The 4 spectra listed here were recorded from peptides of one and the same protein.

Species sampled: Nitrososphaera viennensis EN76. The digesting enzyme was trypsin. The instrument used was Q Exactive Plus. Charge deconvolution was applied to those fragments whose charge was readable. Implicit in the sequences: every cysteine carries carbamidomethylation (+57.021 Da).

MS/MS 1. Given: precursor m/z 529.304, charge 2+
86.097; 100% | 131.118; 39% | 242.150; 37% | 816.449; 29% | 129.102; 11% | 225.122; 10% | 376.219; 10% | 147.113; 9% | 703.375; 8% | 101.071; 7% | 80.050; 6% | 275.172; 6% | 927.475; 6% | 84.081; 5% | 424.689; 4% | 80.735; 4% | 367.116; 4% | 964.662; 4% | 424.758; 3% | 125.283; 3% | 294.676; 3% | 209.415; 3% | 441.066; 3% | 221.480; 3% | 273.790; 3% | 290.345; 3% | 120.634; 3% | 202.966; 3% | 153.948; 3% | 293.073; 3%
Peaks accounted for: 147.113 [y(1) +K]; 275.172 [y(2) +Q]; 376.219 [y(3) +T]; 703.375 [y(6) +NNV]; 242.150 [b(2) +LQ]; 129.102 [y(1)-H2O]; 225.122 [b(2)-NH3]; 84.081 [immonium K-NH3]; 86.097 [immonium L/I]; 101.071 [immonium Q]
Assignment: LQINNVTQK
Confidence in the match: confident, 99%

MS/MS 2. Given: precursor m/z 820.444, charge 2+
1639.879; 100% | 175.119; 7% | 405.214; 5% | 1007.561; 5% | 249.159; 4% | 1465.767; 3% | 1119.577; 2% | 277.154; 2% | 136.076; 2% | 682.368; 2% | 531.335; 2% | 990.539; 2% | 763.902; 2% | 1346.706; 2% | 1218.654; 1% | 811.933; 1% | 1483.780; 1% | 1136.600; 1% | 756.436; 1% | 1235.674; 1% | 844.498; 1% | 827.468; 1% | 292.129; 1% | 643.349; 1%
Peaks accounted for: 175.119 [y(1) +R]; 531.335 [y(4) +TVR]; 844.498 [y(7) +AIE]; 1007.561 [y(8) +Y]; 1136.600 [y(9) +E]; 1235.674 [y(10) +V]; 682.368 [y(11)²⁺ +Q]; 763.902 [y(12)²⁺ +Y]; 277.154 [b(2) +LY]; 405.214 [b(3) +Q]; 1465.767 [b(12)]; 643.349 [y(5)-NH3]; 756.436 [y(6)-NH3]; 827.468 [y(7)-NH3]; 990.539 [y(8)-NH3]; 1119.577 [y(9)-NH3]; 1218.654 [y(10)-NH3]; 1346.706 [y(11)-NH3]; 249.159 [a(2)]; 811.933 [precursor-NH3²⁺]; 1639.879 [precursor]; 136.076 [immonium Y]
Assignment: LYQVEYAIETVRR
Confidence in the match: confident, 99%

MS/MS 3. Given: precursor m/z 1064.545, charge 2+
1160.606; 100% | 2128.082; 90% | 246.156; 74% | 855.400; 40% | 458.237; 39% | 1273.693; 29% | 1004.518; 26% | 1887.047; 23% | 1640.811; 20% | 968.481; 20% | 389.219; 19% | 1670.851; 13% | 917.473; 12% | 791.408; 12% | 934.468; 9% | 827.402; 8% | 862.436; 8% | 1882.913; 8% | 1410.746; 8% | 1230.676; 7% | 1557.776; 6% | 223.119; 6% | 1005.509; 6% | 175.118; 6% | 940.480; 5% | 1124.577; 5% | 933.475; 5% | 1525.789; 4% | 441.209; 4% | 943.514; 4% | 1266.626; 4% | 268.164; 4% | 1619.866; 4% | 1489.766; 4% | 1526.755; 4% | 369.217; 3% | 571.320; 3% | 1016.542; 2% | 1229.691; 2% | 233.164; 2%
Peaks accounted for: 175.118 [y(1) +R]; 246.156 [y(2) +A]; 458.237 [y(4) +PD]; 571.320 [y(5) +I]; 791.408 [y(7) +GY]; 862.436 [y(8) +A]; 933.475 [y(9) +A]; 1004.518 [y(10) +A]; 1160.606 [y(12) +GV]; 1273.693 [y(13) +I]; 1410.746 [y(14) +H]; 1525.789 [y(15) +D]; 1640.811 [y(16) +D]; 934.468 [y(18)²⁺ +QV]; 389.219 [b(3) +IFQ]; 855.400 [b(7)]; 968.481 [b(8) +I]; 1124.577 [b(10) +GV]; 1557.776 [b(15)]; 1670.851 [b(16) +I]; 1882.913 [b(18) +PD]; 441.209 [y(4)-NH3]; 233.164 [a(2)]; 827.402 [a(7)]; 2128.082 [precursor]
Assignment: IFQVDDHIGVAAAGYIPDAR
Confidence in the match: confident, 99%

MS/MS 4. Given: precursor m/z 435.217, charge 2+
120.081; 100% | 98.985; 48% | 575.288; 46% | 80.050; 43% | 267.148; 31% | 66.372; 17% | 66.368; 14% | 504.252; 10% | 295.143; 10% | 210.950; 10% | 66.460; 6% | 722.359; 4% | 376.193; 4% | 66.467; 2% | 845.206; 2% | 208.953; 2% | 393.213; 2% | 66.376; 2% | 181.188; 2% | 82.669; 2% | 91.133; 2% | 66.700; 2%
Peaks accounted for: 376.193 [y(3) +SNR]; 504.252 [y(4) +Q]; 575.288 [y(5) +A]; 722.359 [y(6) +F]; 295.143 [b(2) +FF]; 267.148 [a(2)]; 120.081 [immonium F]
Assignment: FFAQSNR
Confidence in the match: confident, 99%

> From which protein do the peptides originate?
Proteasome subunit alpha (psmA1, A0A060HMB0).

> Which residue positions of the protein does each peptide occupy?
LYQVEYAIETVRR (21-33), LQINNVTQK (57-65), IFQVDDHIGVAAAGYIPDAR (66-85), FFAQSNR (93-99).

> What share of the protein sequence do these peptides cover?
The sequence coverage is 49 of 245 residues, equal to 20%.